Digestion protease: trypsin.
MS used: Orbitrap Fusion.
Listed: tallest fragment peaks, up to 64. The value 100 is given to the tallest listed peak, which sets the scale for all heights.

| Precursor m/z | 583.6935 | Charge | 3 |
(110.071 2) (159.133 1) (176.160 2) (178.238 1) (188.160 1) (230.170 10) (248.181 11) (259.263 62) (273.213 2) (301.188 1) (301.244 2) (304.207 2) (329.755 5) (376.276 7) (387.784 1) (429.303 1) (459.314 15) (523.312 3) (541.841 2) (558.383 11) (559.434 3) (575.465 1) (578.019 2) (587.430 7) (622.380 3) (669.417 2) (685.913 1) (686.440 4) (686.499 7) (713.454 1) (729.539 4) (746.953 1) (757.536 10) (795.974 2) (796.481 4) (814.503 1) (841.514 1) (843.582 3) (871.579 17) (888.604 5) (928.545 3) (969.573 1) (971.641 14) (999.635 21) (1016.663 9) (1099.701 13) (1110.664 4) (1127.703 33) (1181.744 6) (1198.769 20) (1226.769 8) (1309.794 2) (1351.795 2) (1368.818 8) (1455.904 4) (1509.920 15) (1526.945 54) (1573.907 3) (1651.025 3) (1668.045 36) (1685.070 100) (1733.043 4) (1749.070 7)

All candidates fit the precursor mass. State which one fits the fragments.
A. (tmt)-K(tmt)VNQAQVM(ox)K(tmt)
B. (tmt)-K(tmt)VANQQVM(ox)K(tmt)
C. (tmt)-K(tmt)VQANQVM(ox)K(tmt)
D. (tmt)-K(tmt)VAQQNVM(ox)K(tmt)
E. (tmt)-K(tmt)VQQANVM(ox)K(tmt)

Answer: B ((tmt)-K(tmt)VANQQVM(ox)K(tmt)).

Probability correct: 0.99
Peak labels: y1 at 376.28 | y2 at 523.31 | y3 at 622.38 | b1 at 587.43 | b2 at 686.50 | b3 at 757.54 | b4 at 871.58 | b5 at 999.64 | b6 at 1127.70 | b7 at 1226.77 | y2-64 at 459.31 | y3-64 at 558.38 | y4-64 at 686.44 | y5-64 at 814.50 | y6-64 at 928.55 | b6-17 at 1110.66 | b8-64 at 1309.79 | a1 at 559.43 | a3 at 729.54 | a4 at 843.58 | a5 at 971.64 | a6 at 1099.70 | a7 at 1198.77 | precursor-17(3+) at 578.02 | precursor at 1749.07 | tag ion at 230.17